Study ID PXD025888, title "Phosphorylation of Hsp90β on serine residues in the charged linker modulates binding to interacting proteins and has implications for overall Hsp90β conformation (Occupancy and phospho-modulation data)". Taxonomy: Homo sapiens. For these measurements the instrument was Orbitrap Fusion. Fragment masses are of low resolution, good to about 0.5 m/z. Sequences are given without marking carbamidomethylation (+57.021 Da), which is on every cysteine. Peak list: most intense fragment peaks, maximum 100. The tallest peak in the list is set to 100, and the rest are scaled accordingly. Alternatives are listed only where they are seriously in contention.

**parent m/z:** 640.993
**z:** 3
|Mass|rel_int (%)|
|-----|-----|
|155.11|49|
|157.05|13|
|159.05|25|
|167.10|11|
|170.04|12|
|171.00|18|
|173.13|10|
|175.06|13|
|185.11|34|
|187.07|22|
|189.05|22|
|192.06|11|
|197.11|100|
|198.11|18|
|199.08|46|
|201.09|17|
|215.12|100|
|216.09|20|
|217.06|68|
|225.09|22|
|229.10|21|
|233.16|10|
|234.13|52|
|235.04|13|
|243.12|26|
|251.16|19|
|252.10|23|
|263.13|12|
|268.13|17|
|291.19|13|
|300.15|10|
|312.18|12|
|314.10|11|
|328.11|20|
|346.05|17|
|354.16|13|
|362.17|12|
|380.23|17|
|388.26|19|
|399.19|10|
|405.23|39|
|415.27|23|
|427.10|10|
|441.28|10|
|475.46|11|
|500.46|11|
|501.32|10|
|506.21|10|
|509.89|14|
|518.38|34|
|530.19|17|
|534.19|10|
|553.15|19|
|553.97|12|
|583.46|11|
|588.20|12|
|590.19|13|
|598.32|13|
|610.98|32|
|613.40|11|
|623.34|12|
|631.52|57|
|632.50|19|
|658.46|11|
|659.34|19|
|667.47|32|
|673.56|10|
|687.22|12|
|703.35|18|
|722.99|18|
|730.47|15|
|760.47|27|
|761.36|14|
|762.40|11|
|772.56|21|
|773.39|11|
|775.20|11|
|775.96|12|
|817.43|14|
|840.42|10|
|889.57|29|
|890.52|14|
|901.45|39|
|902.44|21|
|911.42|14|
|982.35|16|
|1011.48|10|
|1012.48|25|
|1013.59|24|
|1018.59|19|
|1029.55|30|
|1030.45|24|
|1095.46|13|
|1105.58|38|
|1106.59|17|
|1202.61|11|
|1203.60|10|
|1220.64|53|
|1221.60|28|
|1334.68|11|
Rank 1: EIESEIDSEEELINK(+8)K(+8)
Probability correct: 0.99
Modifications: a heavy SILAC label on K15 and a heavy SILAC label on K16
Explained intensity: 35%
Backbone bonds with an ion: 12 of 15
From protein: DNA replication licensing factor MCM6 (MCM6, Q14566)
Organism: Homo sapiens
Measured neutral mass: 1919.957 Da
Explained peaks: 155.11 [y1], 291.19 [y2], 405.23 [y3], 518.38 [y4], 631.52 [y5], 760.47 [y6], 889.57 [y7], 1018.59 [y8], 509.89 [y8++], 1105.58 [y9], 1220.64 [y10], 610.98 [y10++], 667.47 [y11++], 840.42 [y14++], 243.12 [b2], 588.20 [b5], 388.26 [y3-NH3], 613.40 [y5-H2O], 225.09 [b2-H2O], 354.16 [b3-H2O], 215.12 [a2], 632.50 [y5 iso1], 761.36 [y6 iso1], 890.52 [y7 iso1], 1106.59 [y9 iso1], 1221.60 [y10 iso1]